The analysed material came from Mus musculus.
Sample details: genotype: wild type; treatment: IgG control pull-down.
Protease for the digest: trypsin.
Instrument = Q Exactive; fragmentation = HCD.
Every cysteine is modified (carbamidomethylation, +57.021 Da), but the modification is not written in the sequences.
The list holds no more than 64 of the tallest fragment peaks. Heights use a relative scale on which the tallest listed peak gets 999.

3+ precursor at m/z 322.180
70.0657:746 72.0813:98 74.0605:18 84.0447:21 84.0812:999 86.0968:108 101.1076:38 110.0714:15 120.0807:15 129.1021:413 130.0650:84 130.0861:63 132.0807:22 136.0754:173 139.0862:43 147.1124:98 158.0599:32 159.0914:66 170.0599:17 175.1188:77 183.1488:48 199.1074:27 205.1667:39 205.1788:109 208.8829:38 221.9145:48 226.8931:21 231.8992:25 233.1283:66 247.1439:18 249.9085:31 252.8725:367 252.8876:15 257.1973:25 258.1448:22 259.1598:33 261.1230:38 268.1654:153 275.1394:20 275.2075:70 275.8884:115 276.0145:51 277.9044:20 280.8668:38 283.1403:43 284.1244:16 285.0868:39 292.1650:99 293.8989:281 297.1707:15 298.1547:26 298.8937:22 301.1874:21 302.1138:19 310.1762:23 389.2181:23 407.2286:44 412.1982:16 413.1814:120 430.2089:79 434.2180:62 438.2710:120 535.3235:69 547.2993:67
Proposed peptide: KWDPYKK [good, 95%]
Calculated mass: 963.5178 Da | Share of listed intensity explained: 58% | From protein: Fibrinogen beta chain (Fgb, Q8K0E8) | Precursor neutral mass: 963.518 Da | Residues the ladder does not order: K1-D3
What each peak is: 70.0657 (imm P), 74.0605 (y1^2+), 84.0812 (imm K-NH3), 101.1076 (a1), 129.1021 (y1-H2O), 130.0861 (y1-NH3), 136.0754 (imm Y), 147.1124 (y1), 159.0914 (imm W), 257.1973 (y2-H2O), 268.1654 (y4^2+), 275.2075 (y2), 297.1707 (b2-H2O), 298.1547 (b2-NH3), 389.2181 (PYK internal), 412.1982 (b3-H2O), 413.1814 (b3-NH3), 430.2089 (b3), 438.2710 (y3), 535.3235 (y4)